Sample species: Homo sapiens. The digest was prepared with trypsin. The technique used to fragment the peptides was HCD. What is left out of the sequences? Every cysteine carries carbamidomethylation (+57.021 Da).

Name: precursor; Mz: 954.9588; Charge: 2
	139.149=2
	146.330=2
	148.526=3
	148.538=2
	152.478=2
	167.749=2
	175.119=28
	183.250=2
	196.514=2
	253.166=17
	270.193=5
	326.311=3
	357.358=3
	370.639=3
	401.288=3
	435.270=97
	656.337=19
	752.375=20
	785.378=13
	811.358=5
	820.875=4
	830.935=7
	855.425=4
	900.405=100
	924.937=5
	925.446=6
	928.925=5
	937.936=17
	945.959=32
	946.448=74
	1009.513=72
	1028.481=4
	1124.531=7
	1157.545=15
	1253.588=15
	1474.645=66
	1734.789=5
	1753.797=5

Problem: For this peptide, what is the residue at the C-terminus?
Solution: Arginine [R].

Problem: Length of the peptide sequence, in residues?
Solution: The peptide is 15 residues long.

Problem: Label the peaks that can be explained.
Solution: 175.119 [y1], 435.270 [y3], 752.375 [y6], 1009.513 [y8], 1124.531 [y9], 1253.588 [y10], 270.193 [b2], 656.337 [b5], 785.378 [b6], 900.405 [b7], 1157.545 [b9], 1474.645 [b12], 811.358 [b13^2], 1734.789 [b14], 253.166 [b2-NH3], 945.959 [prec-H2O^2], 946.448 [prec-NH3^2]

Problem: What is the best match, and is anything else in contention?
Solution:
1. LREQEEDKEMADFLR, 99%